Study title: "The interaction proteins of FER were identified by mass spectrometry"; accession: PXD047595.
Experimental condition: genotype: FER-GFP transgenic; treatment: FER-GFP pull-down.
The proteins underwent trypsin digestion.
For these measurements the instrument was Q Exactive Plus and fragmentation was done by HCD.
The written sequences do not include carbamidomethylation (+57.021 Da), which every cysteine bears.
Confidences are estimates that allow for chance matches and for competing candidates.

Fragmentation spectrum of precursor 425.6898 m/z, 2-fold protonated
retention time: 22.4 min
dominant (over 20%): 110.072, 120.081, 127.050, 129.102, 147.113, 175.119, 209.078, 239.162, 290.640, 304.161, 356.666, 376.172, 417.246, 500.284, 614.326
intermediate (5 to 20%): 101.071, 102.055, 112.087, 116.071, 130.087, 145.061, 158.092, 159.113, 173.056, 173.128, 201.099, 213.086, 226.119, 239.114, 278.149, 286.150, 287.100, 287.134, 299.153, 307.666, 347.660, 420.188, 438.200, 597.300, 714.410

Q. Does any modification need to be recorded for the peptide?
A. Yes. On the peptide: oxidation on M4.

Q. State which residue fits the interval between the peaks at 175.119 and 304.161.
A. It works out to 129.042, which fits glutamate (E) (residue mass 129.043).

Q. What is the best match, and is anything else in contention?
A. GDNM(+15.99)IER [0.99]

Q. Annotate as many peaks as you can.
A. E immonium (102.055); R-17 immonium (112.087); a2 (145.061); y1-17 (158.092); b2 (173.056); y1 (175.119); y2-18 (286.150); b3 (287.100); y2-17 (287.134); y2 (304.161); y3 (417.246); y4-64 (500.284); y5-64 (614.326)

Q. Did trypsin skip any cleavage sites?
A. Count: 0.

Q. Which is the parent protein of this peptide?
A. Elongation factor 1-alpha 1 (A1, P0DH99), residues 198 to 204; the same sequence is also encoded elsewhere (other genes: 3).